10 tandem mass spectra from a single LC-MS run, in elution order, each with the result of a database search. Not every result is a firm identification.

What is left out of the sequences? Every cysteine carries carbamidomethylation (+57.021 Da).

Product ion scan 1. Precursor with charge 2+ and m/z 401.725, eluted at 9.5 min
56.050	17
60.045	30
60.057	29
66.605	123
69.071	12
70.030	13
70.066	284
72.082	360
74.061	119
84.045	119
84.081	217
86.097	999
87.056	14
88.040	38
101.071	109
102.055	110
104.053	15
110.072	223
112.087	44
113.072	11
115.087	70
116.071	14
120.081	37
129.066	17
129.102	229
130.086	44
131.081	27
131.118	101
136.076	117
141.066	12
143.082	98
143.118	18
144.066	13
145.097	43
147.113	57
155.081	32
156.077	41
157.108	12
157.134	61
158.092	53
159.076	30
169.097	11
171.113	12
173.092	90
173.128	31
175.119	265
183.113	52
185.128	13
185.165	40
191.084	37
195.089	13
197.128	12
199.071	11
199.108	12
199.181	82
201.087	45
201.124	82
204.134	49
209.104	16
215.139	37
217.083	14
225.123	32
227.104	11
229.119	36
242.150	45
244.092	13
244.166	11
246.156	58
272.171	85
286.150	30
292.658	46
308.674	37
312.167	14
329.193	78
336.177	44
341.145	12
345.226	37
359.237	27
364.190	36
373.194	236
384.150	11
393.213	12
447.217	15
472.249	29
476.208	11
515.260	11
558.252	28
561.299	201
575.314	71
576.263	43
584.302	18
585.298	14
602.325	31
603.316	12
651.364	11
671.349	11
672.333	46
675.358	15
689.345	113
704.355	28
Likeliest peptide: LQSEVAR [likely, 75%]
Neutral mass: 801.435 Da
Peak assignments: y1 (175.119), y2 (246.156), y3 (345.226), y5 (561.299), b2 (242.150), y1-H2O (157.108), y1-NH3 (158.092), y6-H2O (671.349), y6-NH3 (672.333), y6-H2O++ (336.177), b2-NH3 (225.123), parent-NH3++ (393.213), imm(S) (60.045), imm(V) (72.082), imm(E-H2O) (84.045), imm(L/I) (86.097), imm(Q) (101.071), imm(E) (102.055), imm(R-NH3) (112.087)

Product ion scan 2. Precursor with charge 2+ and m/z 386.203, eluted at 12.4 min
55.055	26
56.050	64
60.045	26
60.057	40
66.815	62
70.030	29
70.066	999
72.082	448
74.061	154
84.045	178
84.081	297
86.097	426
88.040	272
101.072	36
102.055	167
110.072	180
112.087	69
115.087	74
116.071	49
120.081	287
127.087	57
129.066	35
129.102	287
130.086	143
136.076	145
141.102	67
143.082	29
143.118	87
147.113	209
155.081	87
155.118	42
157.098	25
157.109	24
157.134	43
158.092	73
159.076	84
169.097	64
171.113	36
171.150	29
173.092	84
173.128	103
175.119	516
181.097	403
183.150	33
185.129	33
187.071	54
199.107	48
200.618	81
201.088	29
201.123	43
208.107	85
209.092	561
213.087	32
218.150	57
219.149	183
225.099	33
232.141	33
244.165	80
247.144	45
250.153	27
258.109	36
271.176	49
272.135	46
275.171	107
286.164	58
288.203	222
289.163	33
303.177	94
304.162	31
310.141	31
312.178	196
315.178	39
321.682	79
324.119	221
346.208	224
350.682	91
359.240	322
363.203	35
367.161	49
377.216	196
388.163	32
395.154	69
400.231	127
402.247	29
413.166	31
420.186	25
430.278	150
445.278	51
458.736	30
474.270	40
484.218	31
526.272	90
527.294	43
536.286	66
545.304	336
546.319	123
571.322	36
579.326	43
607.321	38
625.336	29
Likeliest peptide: EPDAAIR [possible, 50%]; alternatively EPDAALR [possible, 50%]
Leucine and isoleucine cannot be told apart here.
Neutral mass: 770.391 Da
Peak assignments under the best match: y1 (175.119), y2 (288.203), y3 (359.240), y4 (430.278), y5 (545.304), y6++ (321.682), b4 (413.166), y1-H2O (157.109), y1-NH3 (158.092), y2-NH3 (271.176), y5-H2O (527.294), y6-NH3 (625.336), b2-H2O (209.092), b3-H2O (324.119), b4-H2O (395.154), a1 (102.055), a2 (199.107), internal-DAA (258.109), imm(P) (70.066), imm(E-H2O) (84.045), imm(L/I) (86.097), imm(D) (88.040), imm(R-NH3) (112.087)

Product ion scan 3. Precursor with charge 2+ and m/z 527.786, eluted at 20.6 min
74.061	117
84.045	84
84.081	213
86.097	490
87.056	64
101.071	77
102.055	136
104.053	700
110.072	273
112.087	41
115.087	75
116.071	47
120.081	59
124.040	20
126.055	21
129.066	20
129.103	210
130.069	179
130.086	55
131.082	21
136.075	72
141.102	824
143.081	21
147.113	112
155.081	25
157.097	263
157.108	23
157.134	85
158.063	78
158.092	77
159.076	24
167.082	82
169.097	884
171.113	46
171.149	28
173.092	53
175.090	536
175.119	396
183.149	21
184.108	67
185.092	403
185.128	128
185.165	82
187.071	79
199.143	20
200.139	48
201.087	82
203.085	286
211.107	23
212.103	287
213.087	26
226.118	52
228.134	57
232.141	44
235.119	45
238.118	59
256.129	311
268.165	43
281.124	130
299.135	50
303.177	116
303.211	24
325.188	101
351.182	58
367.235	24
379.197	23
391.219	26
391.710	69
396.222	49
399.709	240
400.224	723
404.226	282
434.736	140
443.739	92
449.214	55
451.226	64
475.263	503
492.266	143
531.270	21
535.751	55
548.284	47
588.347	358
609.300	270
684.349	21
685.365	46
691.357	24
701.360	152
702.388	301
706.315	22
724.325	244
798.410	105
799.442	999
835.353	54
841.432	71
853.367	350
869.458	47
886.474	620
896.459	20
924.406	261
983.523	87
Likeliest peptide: APSPNLATGAR [probable, 90%]
Molecular formula: C44H75N15O15; Neutral mass: 1053.557 Da
Peak assignments: y1 (175.119), y3 (303.177), y4 (404.226), y5 (475.263), y6 (588.347), y7 (702.388), y8 (799.442), y8++ (400.224), y9 (886.474), y9++ (443.739), y10 (983.523), y10++ (492.266), b2 (169.097), b3 (256.129), y1-H2O (157.108), y1-NH3 (158.092), y7-NH3 (685.365), y8-H2O++ (391.219), y8-NH3++ (391.710), y9-H2O++ (434.736), b3-H2O (238.118), b5-H2O (449.214), a2 (141.102), a3 (228.134), internal-GA-CO (101.071), internal-GA (129.066), internal-TG-CO (131.082), internal-AT-H2O (155.081), internal-PS-CO (157.097), internal-LA-CO (157.134), internal-TG (159.076), internal-PS-H2O (167.082), internal-AT (173.092), internal-PN-CO (184.108), internal-PS (185.092), internal-LA (185.128), internal-PN (212.103), internal-SPN-H2O (281.124), internal-SPN (299.135), internal-PNL (325.188), internal-PNLA (396.222), imm(T) (74.061), imm(L/I) (86.097), imm(N) (87.056), imm(R-NH3) (112.087)

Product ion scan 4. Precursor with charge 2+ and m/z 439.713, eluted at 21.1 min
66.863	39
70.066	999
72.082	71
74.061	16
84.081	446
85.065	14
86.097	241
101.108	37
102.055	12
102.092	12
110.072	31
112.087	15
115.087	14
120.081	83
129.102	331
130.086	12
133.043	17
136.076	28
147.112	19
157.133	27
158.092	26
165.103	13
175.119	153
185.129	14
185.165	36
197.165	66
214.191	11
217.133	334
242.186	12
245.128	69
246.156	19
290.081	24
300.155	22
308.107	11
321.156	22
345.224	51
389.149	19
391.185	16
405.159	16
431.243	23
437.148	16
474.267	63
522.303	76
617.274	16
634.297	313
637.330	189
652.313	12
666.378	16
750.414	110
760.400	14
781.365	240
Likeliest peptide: PFCEVAR [probable, 90%]
Molecular formula: C38H59N11O11S; Neutral mass: 877.411 Da
Peak assignments: y1 (175.119), y2 (246.156), y3 (345.224), y4 (474.267), y5 (634.297), y6 (781.365), y6++ (391.185), b2 (245.128), b3 (405.159), y1-NH3 (158.092), y5-NH3 (617.274), a2 (217.133), internal-CE (290.081), internal-EVA (300.155), internal-FC (308.107), internal-CEV (389.149), internal-FCE (437.148), imm(P) (70.066), imm(V) (72.082), imm(E) (102.055), imm(R-NH3) (112.087), imm(F) (120.081), imm(C(cam)) (133.043)

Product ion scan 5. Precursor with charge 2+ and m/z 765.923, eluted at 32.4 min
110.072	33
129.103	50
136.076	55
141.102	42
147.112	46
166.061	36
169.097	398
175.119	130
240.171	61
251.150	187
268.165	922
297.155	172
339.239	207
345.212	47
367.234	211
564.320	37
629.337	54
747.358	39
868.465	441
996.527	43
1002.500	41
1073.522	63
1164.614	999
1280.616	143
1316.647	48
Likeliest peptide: PAVVPAQPAAPSQAAR [probable, 90%]
Molecular formula: C67H111N21O20; Neutral mass: 1529.831 Da
Peak assignments: y1 (175.119), y6 (629.337), y9 (868.465), y10 (996.527), y12 (1164.614), b2 (169.097), b3 (268.165), b4 (367.234), a2 (141.102), a3 (240.171), a4 (339.239), internal-PAQ (297.155)

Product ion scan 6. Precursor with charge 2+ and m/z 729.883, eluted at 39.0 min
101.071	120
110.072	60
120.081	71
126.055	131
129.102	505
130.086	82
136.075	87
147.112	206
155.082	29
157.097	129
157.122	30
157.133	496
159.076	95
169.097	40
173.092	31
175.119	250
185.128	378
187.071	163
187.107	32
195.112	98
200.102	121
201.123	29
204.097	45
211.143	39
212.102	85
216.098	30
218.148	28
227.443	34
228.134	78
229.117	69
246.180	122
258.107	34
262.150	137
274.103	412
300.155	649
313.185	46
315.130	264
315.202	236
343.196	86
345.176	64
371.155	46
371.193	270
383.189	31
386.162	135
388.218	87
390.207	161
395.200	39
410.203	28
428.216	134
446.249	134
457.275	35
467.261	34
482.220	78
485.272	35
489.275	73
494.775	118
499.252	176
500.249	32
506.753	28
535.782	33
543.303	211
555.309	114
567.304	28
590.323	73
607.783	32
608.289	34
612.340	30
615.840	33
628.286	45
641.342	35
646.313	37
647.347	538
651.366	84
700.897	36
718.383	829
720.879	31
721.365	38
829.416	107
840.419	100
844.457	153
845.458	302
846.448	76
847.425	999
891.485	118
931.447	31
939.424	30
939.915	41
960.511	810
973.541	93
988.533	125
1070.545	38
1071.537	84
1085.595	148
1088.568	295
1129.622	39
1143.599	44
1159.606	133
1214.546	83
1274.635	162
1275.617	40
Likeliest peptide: ALDAQLEAGTVQSR [probable, 90%]
Molecular formula: C60H103N19O23; Neutral mass: 1457.751 Da
Peak assignments: y1 (175.119), y2 (262.150), y3 (390.207), y4 (489.275), y5 (590.323), y6 (647.347), y7 (718.383), y8 (847.425), y9 (960.511), y10 (1088.568), y11 (1159.606), y12 (1274.635), b2 (185.128), b3 (300.155), b4 (371.193), b5 (499.252), b6 (612.340), y8-H2O (829.416), y10-NH3 (1071.537), y10-H2O++ (535.782), b5-NH3 (482.220), a2 (157.133), a4 (343.196), parent-H2O++ (720.879), parent-NH3++ (721.365), internal-GT (159.076), internal-DA (187.071), internal-AQ (200.102), internal-TV (201.123), internal-QS (216.098), internal-VQ (228.134), internal-LD (229.117), internal-EAG (258.107), internal-AQL (313.185), internal-DAQ (315.130), internal-LDAQ (428.216), imm(Q) (101.071)

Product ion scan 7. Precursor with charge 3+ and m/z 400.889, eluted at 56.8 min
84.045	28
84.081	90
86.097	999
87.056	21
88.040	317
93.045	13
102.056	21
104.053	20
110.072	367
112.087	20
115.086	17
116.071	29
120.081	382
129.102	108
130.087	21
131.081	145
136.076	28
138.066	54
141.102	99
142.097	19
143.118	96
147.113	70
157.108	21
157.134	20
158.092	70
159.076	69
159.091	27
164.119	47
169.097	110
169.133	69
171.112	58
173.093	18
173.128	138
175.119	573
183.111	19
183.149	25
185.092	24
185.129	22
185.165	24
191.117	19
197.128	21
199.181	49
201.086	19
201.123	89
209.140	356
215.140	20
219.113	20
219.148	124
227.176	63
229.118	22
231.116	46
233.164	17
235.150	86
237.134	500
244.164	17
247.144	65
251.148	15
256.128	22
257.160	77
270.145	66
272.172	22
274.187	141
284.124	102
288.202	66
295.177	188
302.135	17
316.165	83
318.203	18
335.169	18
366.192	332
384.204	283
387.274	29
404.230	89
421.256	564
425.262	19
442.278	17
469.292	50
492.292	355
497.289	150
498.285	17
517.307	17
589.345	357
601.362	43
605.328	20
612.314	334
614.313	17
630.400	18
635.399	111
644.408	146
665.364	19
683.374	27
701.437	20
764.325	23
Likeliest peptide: HVFIDPAFVR [probable, 90%]
Molecular formula: C58H85N15O13; Neutral mass: 1199.645 Da
Peak assignments: y1 (175.119), y2 (274.187), y3 (421.256), y4 (492.292), y5 (589.345), y5++ (295.177), b2 (237.134), b3 (384.204), b4 (497.289), b5 (612.314), y1-H2O (157.108), y1-NH3 (158.092), y2-NH3 (257.160), y3-NH3 (404.230), b3-H2O (366.192), a2 (209.140), a4 (469.292), internal-PA-CO (141.102), internal-PA (169.097), internal-AF-CO (191.117), internal-ID-CO (201.123), internal-AF (219.113), internal-VF-CO (219.148), internal-ID (229.118), internal-VF (247.144), internal-DPA (284.124), internal-PAF (316.165), imm(L/I) (86.097), imm(D) (88.040), imm(H) (110.072), imm(R-NH3) (112.087), imm(F) (120.081)

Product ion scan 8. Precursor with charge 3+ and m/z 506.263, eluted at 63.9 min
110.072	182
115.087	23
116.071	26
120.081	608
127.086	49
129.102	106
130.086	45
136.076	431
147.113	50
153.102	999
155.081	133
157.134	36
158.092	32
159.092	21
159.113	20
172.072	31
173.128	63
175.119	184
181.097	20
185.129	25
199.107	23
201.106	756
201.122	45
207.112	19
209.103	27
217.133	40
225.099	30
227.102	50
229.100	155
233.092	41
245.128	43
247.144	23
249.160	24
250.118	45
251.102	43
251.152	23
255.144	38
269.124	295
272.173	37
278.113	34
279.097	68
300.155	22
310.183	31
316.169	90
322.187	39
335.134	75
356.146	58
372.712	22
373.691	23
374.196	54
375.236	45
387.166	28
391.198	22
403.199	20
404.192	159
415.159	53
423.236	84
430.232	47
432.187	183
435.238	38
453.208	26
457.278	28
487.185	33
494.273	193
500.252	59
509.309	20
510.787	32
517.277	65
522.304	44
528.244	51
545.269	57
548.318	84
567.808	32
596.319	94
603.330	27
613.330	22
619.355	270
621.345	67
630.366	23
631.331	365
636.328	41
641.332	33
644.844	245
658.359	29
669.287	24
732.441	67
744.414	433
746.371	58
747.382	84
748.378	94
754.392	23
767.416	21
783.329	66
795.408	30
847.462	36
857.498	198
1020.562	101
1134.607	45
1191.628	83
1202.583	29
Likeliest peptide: PMPGNYILHATFR [probable, 90%]
Molecular formula: C70H105N19O17S; Neutral mass: 1515.767 Da
Peak assignments: y1 (175.119), y2 (322.187), y3 (423.236), y4 (494.273), y5 (631.331), y5++ (316.169), y6 (744.414), y6++ (372.712), y7 (857.498), y8 (1020.562), y8++ (510.787), y9 (1134.607), y9++ (567.808), y10 (1191.628), y10++ (596.319), y11++ (644.844), y11+++ (430.232), b2 (229.100), y1-NH3 (158.092), y11-NH3++ (636.328), a2 (201.106), internal-PG-CO (127.086), internal-PG (155.081), internal-GN (172.072), internal-HA (209.103), internal-NY-CO (250.118), internal-LH (251.152), internal-PGN (269.124), internal-NY (278.113), internal-GNY (335.134), internal-NYI (391.198), internal-PGNY (432.187), internal-PGNYI (545.269), internal-PGNYIL (658.359), imm(H) (110.072), imm(F) (120.081), imm(Y) (136.076)

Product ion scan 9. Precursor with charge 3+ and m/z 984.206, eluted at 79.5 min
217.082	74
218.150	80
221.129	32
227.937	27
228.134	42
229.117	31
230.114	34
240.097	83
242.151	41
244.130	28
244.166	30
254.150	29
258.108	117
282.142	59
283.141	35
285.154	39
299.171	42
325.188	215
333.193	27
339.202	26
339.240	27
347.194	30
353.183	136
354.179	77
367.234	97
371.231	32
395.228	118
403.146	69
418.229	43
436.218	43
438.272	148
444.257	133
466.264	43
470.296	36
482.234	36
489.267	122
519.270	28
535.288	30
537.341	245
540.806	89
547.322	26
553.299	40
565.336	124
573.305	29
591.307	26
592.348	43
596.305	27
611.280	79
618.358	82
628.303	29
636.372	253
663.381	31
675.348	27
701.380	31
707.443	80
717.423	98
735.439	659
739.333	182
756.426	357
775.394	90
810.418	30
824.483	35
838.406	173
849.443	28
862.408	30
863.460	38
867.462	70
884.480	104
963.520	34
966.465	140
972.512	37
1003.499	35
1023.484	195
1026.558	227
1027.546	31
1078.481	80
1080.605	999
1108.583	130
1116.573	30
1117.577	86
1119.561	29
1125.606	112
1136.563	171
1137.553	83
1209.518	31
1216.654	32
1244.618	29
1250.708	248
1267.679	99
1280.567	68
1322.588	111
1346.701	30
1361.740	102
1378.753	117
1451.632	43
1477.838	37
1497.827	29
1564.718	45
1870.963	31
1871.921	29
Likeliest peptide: PTPVGLAVPGQAQEQVQGLPVQPAVAAEAK [probable, 90%]
Molecular formula: C131H216N36O41; Neutral mass: 2949.596 Da
Peak assignments: y2 (218.150), y3 (347.194), y4 (418.229), y5 (489.267), y8 (756.426), y9 (884.480), y11 (1080.605), y11++ (540.806), y13 (1250.708), y14 (1378.753), y15 (1477.838), y22++ (1108.583), b4 (395.228), b6 (565.336), b7 (636.372), b8 (735.439), b13 (1216.654), y9-NH3 (867.462), y14-NH3 (1361.740), b6-H2O (547.322), b7-H2O (618.358), b8-H2O (717.423), a4 (367.234), a6 (537.341), a8 (707.443), internal-QV (228.134), internal-QE-CO (230.114), internal-QE-H2O (240.097), internal-GLA (242.151), internal-PVG (254.150), internal-QE (258.108), internal-PGQ (283.141), internal-VQG (285.154), internal-QGL (299.171), internal-PVQ (325.188), internal-PAVA (339.202), internal-PGQA (354.179), internal-LPVQ (438.272), internal-PGQAQ (482.234), internal-PVQPAV (592.348), internal-PGQAQE (611.280)

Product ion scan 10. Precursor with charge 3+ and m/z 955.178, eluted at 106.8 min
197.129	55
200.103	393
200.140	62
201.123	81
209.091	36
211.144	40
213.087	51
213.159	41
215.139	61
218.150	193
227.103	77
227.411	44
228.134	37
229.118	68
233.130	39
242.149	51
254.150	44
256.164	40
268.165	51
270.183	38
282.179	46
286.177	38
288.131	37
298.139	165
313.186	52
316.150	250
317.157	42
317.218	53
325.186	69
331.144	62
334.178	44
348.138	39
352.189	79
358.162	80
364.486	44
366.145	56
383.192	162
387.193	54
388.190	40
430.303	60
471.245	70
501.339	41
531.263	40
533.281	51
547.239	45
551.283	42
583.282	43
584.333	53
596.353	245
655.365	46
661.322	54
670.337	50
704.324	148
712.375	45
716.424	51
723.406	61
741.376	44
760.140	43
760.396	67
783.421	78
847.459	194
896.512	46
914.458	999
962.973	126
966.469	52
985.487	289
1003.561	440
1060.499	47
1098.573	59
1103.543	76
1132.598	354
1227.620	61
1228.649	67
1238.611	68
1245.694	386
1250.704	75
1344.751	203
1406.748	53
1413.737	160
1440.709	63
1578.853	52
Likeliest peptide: LDELLAQLEPVQTSVELAPLGEDVER [possible, 50%]; alternatively LDELLAQLEPVQTSVELAPLGEDIDR [possible, 40%]
The fragments do not clearly separate these candidates.
Neutral mass: 2862.512 Da
Peak assignments under the best match: y6 (704.324), y8 (914.458), y9 (985.487), y10 (1098.573), y11 (1227.620), y13 (1413.737), b2 (229.118), b3 (358.162), b4 (471.245), b5 (584.333), b6 (655.365), b7 (783.421), b8 (896.512), a2 (201.123), internal-PLG (268.165), internal-LAP (282.179), internal-SVE-H2O (298.139), internal-LAQ (313.186), internal-SVE (316.150), internal-PVQ (325.186)

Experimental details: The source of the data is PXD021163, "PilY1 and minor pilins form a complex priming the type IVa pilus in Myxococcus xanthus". Origin (species): Myxococcus xanthus DK 1622. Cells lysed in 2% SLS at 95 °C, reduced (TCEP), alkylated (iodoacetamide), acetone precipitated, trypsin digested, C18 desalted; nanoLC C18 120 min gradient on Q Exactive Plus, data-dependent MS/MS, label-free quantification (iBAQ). Proteins were digested with trypsin.